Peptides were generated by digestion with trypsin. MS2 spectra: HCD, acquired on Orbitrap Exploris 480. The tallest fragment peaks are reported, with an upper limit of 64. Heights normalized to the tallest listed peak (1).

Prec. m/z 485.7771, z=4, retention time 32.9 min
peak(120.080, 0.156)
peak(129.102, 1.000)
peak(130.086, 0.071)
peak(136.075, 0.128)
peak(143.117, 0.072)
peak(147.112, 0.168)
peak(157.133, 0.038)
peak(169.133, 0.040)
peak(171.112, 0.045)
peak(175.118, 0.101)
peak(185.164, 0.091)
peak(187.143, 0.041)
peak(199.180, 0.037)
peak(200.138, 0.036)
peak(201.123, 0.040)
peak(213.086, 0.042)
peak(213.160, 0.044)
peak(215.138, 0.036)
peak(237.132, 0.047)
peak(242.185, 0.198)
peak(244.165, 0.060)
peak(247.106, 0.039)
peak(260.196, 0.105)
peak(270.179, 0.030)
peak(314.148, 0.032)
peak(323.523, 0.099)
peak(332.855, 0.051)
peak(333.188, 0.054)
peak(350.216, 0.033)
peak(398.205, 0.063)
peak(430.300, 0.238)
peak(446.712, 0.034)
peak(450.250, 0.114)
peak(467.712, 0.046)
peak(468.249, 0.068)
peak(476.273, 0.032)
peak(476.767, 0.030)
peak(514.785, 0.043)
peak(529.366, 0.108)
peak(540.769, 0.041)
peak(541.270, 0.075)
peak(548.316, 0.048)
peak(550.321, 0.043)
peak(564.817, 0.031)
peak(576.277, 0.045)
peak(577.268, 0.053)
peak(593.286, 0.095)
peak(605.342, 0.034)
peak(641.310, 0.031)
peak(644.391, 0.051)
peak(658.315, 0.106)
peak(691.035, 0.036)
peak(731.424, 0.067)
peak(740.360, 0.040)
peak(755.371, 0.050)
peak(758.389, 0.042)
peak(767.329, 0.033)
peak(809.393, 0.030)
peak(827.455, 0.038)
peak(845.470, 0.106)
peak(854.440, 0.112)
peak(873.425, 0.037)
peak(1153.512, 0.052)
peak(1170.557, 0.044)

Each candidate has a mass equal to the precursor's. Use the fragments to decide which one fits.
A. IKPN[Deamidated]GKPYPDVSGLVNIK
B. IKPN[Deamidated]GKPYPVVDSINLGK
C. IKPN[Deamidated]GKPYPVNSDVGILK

It is C, IKPN[Deamidated]GKPYPVNSDVGILK. b and y ions matched: 5 for A, 6 for B and 12 for C.

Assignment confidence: highly likely
Identified fragments: y1-H2O+ 129.102 | y1-NH3+ 130.086 | immonium Y 136.075 | y1+ 147.112 | y3++ 187.143 | b2+ 242.185 | y2+ 260.196 | int(VGI) 270.179 | b9+++ 332.855 | b9+++ 13C 333.188 | y4+ 430.300 | b8++ 450.250 | y5+ 529.366 | b10++ 548.316 | y6+ 644.391 | int(PN[Deamidated]GKPY) 658.315 | y7+ 731.424 | y8-H2O+ 827.455 | y8+ 845.470